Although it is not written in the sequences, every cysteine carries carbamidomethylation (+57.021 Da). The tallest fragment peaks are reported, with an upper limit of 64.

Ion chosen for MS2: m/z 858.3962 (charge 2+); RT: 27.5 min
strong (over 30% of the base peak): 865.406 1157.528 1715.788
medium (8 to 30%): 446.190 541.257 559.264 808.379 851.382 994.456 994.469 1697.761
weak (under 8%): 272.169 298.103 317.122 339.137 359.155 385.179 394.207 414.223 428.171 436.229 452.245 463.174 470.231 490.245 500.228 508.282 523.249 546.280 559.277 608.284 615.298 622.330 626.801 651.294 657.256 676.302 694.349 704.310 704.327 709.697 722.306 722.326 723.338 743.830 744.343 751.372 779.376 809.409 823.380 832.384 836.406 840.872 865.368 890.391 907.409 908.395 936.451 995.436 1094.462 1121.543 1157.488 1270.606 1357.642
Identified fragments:
508.28  y4
622.33  y5 +N
751.37  y6 +E
808.38  y7 +G
865.41  y8 +G
994.46  y9 +Q[Deamidated]
1157.53  y10 +Y
1270.61  y11 +L
1357.64  y12 +S
743.83  y13(2+) +E
779.38  y14(2+) +A
359.16  b4
446.19  b5 +S
559.28  b6 +L
722.33  b7 +Y
851.38  b8 +Q[Deamidated]
908.40  b9 +G
1094.46  b11 +GE
626.80  y11-H2O(2+)
428.17  b5-H2O
541.26  b6-H2O
704.33  b7-H2O
890.39  b9-H2O
823.38  a8
1715.79  precursor
Proposed sequence: ASAESLYQ[Deamidated]GGENYVAR, probability 99%
Chemical formula: C73H110N20O28
Precursor error: -1.2 ppm
Protein: OAR protein (CCNA_00974, A0A0H3C6X0)
Residues: 396-411
Organism: Caulobacter vibrioides
Precursor neutral mass: 1714.778 Da
Order not fixed by the main ion series: A1-S2, Y13-R16

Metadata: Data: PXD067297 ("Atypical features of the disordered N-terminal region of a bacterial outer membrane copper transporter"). The sample was obtained from Caulobacter vibrioides NA1000. Sample conditions: strain: NA1000; medium: PYE. The enzyme used for digestion was trypsin. What were the spectra measured on? timsTOF Pro.